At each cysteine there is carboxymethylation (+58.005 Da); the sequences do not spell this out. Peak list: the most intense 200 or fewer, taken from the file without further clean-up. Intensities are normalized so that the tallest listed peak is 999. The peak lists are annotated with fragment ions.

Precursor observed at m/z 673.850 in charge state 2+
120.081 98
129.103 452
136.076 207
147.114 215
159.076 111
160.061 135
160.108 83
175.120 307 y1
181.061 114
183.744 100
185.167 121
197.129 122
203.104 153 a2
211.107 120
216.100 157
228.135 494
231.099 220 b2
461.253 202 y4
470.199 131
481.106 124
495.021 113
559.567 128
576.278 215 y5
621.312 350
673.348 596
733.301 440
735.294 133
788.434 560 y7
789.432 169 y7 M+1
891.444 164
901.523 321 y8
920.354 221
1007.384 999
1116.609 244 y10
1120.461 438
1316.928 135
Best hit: TESQLIVDNATR [secure]
Elemental formula: C55H95N17O22; Calculated mass: 1345.6838 Da; Intensity explained: 27%; Bond coverage: 6 of 11; Species: Mus musculus; Precursor neutral mass: 1345.685 Da; Order not fixed by the main ion series: T1-E2, S3-Q4, I6-V7, N9-T11

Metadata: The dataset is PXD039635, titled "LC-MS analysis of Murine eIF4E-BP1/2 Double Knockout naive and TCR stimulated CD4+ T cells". The sample was prepared from Mus musculus. Recorded for this sample: material: CD4+ T cells. The digest was prepared with trypsin. Instrument: Orbitrap Fusion.